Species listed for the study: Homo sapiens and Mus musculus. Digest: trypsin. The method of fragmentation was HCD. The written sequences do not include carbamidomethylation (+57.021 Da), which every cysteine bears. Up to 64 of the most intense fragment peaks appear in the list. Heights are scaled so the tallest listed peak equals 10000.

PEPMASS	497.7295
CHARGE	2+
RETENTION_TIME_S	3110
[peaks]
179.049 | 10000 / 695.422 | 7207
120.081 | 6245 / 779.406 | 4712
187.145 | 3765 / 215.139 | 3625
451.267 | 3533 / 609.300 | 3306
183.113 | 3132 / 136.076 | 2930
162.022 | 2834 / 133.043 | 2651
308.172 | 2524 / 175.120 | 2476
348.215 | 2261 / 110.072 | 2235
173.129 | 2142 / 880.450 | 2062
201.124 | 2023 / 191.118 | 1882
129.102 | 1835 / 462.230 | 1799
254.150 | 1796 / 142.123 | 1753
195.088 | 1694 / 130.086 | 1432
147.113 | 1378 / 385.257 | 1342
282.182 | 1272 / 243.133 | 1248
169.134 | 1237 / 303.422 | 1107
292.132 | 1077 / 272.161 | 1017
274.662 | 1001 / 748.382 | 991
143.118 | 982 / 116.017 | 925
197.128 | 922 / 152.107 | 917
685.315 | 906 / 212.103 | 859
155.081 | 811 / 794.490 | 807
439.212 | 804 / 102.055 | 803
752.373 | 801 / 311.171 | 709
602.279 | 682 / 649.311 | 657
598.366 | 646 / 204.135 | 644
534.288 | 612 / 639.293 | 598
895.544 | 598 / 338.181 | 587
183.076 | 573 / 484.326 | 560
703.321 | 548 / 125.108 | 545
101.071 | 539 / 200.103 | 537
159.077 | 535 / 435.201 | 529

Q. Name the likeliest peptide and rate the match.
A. GHLMYTLC [0.99]

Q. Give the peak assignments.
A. 110.072 immonium H; 133.043 immonium C(cam); 136.076 immonium Y; 179.049 y1; 195.088 b2; 292.132 y2; 308.172 b3; 439.212 b4; 602.279 b5; 685.315 b6-H2O; 703.321 b6

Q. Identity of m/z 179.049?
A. The signal at m/z 179.049 is annotated y1: the last residue (C), charge 1+.

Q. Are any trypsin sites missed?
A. No missed cleavages.